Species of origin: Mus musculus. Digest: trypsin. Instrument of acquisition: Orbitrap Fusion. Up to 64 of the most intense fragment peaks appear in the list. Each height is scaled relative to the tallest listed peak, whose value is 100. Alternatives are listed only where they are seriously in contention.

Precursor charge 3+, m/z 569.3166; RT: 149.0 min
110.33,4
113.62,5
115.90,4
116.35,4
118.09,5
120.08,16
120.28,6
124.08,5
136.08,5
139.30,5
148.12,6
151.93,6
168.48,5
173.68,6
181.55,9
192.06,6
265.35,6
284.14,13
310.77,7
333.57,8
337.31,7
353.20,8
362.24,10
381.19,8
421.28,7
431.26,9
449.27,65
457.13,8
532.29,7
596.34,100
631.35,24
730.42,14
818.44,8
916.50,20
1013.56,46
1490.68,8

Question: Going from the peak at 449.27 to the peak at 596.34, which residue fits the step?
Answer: Between the peaks lies a gap of 147.07, matching phenylalanine (F), for which the residue mass is 147.07.

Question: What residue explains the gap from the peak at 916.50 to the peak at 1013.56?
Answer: It works out to 97.06, which fits proline (P) (residue mass 97.05).

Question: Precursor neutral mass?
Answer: 1704.928 Da, obtained as 3 × (m/z − 1.00728).

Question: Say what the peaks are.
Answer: 118.09 -> y1, 631.35 -> y5, 730.42 -> y6, 916.50 -> y7, 1013.56 -> y8, 362.24 -> b1, 449.27 -> b2, 596.34 -> b3, 431.26 -> b2-H2O, 421.28 -> a2, 284.14 -> int(PW), 381.19 -> int(PPW), 120.08 -> imm F

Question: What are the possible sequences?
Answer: [+304.2071]-GSFPPWVQQTRV (0.99)

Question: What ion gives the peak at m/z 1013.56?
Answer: m/z 1013.56 is identified as y8, representing the last 8 residues (PWVQQTRV), charge 1+.